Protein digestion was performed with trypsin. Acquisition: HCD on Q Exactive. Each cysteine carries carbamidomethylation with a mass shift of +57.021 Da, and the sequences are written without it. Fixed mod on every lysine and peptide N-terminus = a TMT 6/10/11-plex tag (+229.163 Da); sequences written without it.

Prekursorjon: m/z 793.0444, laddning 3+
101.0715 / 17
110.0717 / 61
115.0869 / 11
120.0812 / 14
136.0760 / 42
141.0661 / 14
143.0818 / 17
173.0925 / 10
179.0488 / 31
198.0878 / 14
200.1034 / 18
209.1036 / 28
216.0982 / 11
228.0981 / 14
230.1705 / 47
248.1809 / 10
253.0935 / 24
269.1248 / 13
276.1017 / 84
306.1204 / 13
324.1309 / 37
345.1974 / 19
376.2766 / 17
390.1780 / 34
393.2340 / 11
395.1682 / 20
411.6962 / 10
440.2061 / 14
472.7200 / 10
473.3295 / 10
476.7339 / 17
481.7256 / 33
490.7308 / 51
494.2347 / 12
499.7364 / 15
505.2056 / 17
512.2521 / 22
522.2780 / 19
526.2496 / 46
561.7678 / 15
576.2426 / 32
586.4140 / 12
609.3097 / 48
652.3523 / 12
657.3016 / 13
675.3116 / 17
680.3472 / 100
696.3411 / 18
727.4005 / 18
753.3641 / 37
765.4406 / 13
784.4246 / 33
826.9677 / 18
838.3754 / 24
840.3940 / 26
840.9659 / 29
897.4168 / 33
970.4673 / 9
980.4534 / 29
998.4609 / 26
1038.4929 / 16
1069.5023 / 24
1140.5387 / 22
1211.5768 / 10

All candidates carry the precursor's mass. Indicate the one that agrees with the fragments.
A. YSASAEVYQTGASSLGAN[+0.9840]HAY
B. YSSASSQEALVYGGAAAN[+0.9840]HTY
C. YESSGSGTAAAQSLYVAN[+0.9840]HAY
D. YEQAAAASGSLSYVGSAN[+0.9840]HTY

C (YESSGSGTAAAQSLYVAN[+0.9840]HAY).

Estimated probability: 0.99
Ion assignments: imm H (110.0717), b(3) (609.3097), whole tag (230.1705), imm Y (136.0760), internal AN[+0.9840]H (324.1309), b(5) (753.3641), y(3) (390.1780), b(7) (897.4168), y(5) (576.2426), b(8)-H2O (980.4534), b(8) (998.4609), b(6) (840.3940), y(7) (838.3754), b(9) (1069.5023), b(10) (1140.5387), internal AN[+0.9840]HA (395.1682), b(2) (522.2780), b(4) (696.3411), y(4) (505.2056), y(6) (675.3116), imm Q (101.0715), y(9) (1038.4929), b(1) (393.2340), b(11) (1211.5768), a(8) (970.4673)